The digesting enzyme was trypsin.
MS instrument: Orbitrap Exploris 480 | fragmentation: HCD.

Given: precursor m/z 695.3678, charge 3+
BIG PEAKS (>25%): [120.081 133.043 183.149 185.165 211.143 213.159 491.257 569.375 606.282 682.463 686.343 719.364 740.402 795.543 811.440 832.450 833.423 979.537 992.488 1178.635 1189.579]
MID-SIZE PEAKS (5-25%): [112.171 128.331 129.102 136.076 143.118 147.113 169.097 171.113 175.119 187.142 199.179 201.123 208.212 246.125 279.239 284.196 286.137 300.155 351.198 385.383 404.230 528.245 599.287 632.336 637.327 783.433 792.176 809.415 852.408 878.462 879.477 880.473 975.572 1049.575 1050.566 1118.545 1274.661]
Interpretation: LVAPDMLAPAIC(cam)LLDSGATR [secure, 99%]
Modified residues: carbamidomethylation on C12
Formula: C90H154N24O28S2
Precursor mass error: +0.5 ppm
Matched intensity: 41%
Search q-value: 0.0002
Protein: Peptidase S8/S53 domain-containing protein (pRL100035, Q1M893)
Location: 268-287
Taxon: Rhizobium johnstonii
Order not shown by the fragments: L1-V2, P4-L7, P9-A10, G17-T19
Fragment annotation: 133.043 -> C(cam) immonium, 175.119 -> y1, 185.165 -> a2, 213.159 -> b2, 284.196 -> b3, 404.230 -> y4, 491.257 -> y5, 528.245 -> int. PDMLA, 606.282 -> y6, 637.327 -> y12^2+, 719.364 -> y7, 740.402 -> b7, 811.440 -> b8, 832.450 -> y8, 979.537 -> b10, 992.488 -> y9